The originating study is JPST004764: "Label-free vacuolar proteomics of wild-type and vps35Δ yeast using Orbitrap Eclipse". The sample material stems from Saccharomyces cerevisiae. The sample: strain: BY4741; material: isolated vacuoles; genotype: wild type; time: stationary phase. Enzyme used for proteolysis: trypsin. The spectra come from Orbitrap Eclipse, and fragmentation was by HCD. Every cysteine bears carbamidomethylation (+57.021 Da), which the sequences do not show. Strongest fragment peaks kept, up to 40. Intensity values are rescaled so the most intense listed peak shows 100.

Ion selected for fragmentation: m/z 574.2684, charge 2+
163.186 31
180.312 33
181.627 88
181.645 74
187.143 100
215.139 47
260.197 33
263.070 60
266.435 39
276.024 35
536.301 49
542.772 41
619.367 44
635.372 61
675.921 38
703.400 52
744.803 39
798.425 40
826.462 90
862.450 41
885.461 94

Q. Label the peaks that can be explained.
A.
260.197: y(2)
536.301: y(4)
635.372: y(5)
798.425: y(6)
885.461: y(7)
263.070: b(2)

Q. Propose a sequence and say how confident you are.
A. M(+15.99)DSYVEFIK
How sure: near certain, 99%

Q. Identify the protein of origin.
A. Aminopeptidase Y (APE3, P37302), residues 284 to 292.

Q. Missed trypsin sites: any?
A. No, none.

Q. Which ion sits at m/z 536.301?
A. m/z 536.301 is labelled y(4), which refers to the last 4 residues (EFIK), charge 1+.

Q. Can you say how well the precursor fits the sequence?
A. The m/z should be 574.2706 in theory, so the error is -3.9 ppm.